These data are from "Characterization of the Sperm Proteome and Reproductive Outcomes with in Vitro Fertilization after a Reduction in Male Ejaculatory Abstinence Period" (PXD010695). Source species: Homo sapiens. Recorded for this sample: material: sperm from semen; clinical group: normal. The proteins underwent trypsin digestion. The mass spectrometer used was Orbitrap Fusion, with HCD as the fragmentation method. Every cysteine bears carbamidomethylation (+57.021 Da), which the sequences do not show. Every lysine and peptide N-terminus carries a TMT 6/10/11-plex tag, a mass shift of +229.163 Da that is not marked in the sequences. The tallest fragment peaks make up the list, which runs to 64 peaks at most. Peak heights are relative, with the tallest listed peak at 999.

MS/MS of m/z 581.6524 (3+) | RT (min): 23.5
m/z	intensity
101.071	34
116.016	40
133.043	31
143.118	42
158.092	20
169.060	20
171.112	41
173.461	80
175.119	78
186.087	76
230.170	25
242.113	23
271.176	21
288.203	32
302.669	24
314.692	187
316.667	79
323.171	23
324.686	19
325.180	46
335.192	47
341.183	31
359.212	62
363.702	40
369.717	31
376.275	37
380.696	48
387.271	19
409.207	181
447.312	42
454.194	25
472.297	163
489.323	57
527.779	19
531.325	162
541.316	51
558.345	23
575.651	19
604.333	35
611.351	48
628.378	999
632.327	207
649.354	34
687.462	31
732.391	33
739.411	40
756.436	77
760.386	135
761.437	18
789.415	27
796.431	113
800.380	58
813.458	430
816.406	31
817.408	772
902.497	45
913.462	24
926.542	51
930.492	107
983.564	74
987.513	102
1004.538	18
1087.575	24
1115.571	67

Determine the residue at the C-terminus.
Arginine (R).

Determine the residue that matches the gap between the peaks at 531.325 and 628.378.
Peak-to-peak difference 97.053; matches proline (P), residue mass 97.053.

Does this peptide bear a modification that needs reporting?
No reportable modification.

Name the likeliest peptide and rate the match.
1. ELCQGLGQPGSVLR [secure]

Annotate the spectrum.
628.378: y6
817.408: b5
813.458: y8
632.327: b3
314.692: y6^2
472.297: b2
531.325: y5
760.386: b4
796.431: y8-NH3
930.492: b6
987.513: b7
175.119: y1
756.436: y7
186.087: QG internal
983.564: y10
1115.571: b8
359.212: b1
800.380: b5-NH3
926.542: y9
611.351: y6-NH3
902.497: a6
143.118: GL-CO internal
171.112: GL internal
739.411: y7-NH3
604.333: a3
101.071: imm. Q
732.391: a4
288.203: y2
369.717: y7-H2O^2
341.183: PGSV internal
133.043: imm. C(cam)
789.415: a5
230.170: whole tag
913.462: b6-NH3
1087.575: a8
242.113: PGS internal
271.176: y2-NH3
158.092: y1-NH3
575.651: precursor-H2O^3
387.271: y3

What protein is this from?
Ribonuclease inhibitor (RNH1, P13489), residues 360 to 373.

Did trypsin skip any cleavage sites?
The peptide contains none.